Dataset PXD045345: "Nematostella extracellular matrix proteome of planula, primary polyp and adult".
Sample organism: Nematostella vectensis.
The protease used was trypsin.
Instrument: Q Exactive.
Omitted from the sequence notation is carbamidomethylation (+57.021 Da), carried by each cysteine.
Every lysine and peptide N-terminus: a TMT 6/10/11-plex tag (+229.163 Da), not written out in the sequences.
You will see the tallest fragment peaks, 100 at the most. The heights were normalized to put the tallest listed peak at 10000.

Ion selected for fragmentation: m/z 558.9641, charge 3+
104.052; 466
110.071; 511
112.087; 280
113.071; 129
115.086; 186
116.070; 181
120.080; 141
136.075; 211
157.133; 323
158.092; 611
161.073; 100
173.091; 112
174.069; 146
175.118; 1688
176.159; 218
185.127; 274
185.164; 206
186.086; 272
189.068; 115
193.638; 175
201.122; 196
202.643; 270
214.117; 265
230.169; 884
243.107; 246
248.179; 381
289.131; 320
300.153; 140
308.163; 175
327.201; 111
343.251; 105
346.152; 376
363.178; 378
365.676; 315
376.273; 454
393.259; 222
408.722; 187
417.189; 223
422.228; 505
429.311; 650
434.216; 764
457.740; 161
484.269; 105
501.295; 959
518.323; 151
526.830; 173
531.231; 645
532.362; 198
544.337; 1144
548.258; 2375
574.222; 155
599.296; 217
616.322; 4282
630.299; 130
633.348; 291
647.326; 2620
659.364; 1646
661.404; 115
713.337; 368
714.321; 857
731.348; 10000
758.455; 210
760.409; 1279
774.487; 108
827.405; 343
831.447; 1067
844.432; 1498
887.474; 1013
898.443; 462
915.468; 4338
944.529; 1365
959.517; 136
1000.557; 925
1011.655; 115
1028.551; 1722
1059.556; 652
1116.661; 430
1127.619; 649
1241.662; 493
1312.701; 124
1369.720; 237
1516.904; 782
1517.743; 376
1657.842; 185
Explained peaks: 175.118 [y1] | 363.178 [y3] | 434.216 [y4] | 548.258 [y5] | 647.326 [y6] | 760.409 [y7] | 831.447 [y8] | 944.529 [y9] | 1059.556 [y10] | 193.638 [b1(2+)] | 501.295 [b2] | 616.322 [b3] | 731.348 [b4] | 844.432 [b5] | 915.468 [b6] | 1028.551 [b7] | 1127.619 [b8] | 1241.662 [b9] | 1312.701 [b10] | 1369.720 [b11] | 158.092 [y1-NH3] | 289.131 [y2-NH3] | 346.152 [y3-NH3] | 417.189 [y4-NH3] | 531.231 [y5-NH3] | 630.299 [y6-NH3] | 484.269 [b2-NH3] | 599.296 [b3-NH3] | 300.153 [b3-NH3(2+)] | 713.337 [b4-H2O] | 714.321 [b4-NH3] | 827.405 [b5-NH3] | 898.443 [b6-NH3] | 887.474 [a6] | 1000.557 [a7] | 157.133 [int. IA-CO] | 161.073 [int. GM-CO] | 185.127 [int. IA] | 186.086 [int. NA] | 189.068 [int. GM] | 214.117 [int. VN] | 243.107 [int. NAG] | 327.201 [int. IVN] | 104.052 [M immonium] | 112.087 [R-NH3 immonium] | 230.169 [tag ion]
Peptide call: RDDDIAIVNAGMR, 0.99
PTMs: only the fixed ones | Mass error: -1.0 ppm | Share of listed intensity explained: 80% | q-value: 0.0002 | Organism: Nematostella vectensis | Neutral mass: 1673.870 Da